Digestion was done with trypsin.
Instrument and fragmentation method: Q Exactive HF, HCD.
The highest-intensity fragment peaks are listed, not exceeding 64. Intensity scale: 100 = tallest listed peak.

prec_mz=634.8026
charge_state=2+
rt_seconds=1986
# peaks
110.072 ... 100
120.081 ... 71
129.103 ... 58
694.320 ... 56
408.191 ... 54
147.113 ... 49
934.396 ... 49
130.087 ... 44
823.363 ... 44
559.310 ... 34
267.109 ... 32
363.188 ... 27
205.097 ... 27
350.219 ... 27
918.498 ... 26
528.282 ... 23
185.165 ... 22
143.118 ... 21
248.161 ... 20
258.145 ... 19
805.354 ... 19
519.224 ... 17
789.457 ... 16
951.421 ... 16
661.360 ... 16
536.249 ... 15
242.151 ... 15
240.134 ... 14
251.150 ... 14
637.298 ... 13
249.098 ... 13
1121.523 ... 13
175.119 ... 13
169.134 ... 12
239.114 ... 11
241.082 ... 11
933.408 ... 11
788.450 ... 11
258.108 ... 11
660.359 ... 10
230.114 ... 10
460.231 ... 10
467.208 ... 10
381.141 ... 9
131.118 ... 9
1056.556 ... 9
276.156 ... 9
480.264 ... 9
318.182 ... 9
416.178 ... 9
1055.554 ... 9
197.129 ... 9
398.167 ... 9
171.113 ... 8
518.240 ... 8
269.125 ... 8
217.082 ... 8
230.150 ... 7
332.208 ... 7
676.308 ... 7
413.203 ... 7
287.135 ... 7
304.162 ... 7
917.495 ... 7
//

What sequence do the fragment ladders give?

Precursor m/z 634.8026 at 2+ works out to 1267.591 Da neutral mass.

y ions: C-terminus first, starting mass water plus a proton (19.018):
y1 147.113: +128.095 = K
y2 248.161: +101.048 = T
y3 408.191: +160.030 = C(+57.02)
y4 536.249: +128.058 = Q
y5 637.298: +101.049 = T
y6 694.320: +57.022 = G
y7 823.363: +129.043 = E
y8 951.421: +128.058 = Q
y10 1121.523: +170.102 = a gap (could be A + V, or G + L/I, in either order)
Remaining mass between the last y ion and MH+: 147.07 = F

With a proton (1.007) as the starting point, the b ladder from the N-terminus reads:
b2 205.097: +204.090 = a gap (could be F + G, in either order)
b3 318.182: +113.085 = L/I

b 205.097 plus y 1121.523 differs from the neutral mass plus two protons by 57.01 = G

It matches FGIQEGTQC[Carbamidomethyl]TK, which is 1267.587 Da by calculation. Caveat: nothing in these steps tells L from I.

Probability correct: 99%
Peak identities:
| m/z | ion |
|---|---|
| 120.081 | imm. F |
| 129.103 | y1-H2O |
| 694.320 | y6 |
| 408.191 | y3 |
| 147.113 | y1 |
| 934.396 | y8-NH3 |
| 130.087 | y1-NH3 |
| 823.363 | y7 |
| 205.097 | b2 |
| 143.118 | int GI-CO |
| 248.161 | y2 |
| 805.354 | y7-H2O |
| 519.224 | y4-NH3 |
| 951.421 | y8 |
| 536.249 | y4 |
| 242.151 | int IQ |
| 637.298 | y5 |
| 1121.523 | y10 |
| 933.408 | y8-H2O |
| 258.108 | int QE |
| 230.114 | int TQ |
| 467.208 | y8-H2O++ |
| 318.182 | b3 |
| 416.178 | int QEGT |
| 171.113 | int GI |
| 518.240 | y4-H2O |
| 269.125 | int GTQ-H2O |
| 230.150 | y2-H2O |
| 676.308 | y6-H2O |
| 287.135 | int GTQ |